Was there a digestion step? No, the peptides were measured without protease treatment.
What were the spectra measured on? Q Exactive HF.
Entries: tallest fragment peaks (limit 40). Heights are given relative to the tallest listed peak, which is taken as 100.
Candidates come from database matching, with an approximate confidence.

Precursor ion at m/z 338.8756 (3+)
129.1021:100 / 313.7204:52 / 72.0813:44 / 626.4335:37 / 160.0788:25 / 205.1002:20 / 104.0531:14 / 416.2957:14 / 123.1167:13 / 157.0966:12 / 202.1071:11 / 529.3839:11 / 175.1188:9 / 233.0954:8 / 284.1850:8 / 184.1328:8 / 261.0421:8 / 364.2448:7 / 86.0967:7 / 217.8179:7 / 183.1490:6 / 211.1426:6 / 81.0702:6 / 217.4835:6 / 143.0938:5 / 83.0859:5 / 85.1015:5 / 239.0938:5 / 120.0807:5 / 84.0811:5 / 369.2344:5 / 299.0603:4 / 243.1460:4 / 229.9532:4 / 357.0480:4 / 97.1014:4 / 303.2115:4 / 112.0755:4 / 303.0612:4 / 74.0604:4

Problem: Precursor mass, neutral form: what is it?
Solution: Multiplying (m/z − 1.00728) by 3 gives a neutral mass of 1013.605 Da.

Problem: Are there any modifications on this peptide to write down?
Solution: No.

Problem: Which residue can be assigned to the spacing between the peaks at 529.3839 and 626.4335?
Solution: They sit 97.0496 apart, and that matches proline (P) (residue mass 97.0528).

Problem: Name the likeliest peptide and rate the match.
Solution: GVMTPLIKR
Confidence: 99%
Close rivals: nothing close

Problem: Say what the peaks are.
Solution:
mz,ion
72.0813,imm V
74.0604,imm T
84.0811,imm K-NH3
86.0967,imm L/I
104.0531,imm M
129.1021,a2
157.0966,b2
175.1188,y1
183.1490,internal PL-CO
205.1002,internal MT-CO
211.1426,internal PL
233.0954,internal MT
303.2115,y2
313.7204,y5 2+
364.2448,y6 2+
416.2957,y3
529.3839,y4
626.4335,y5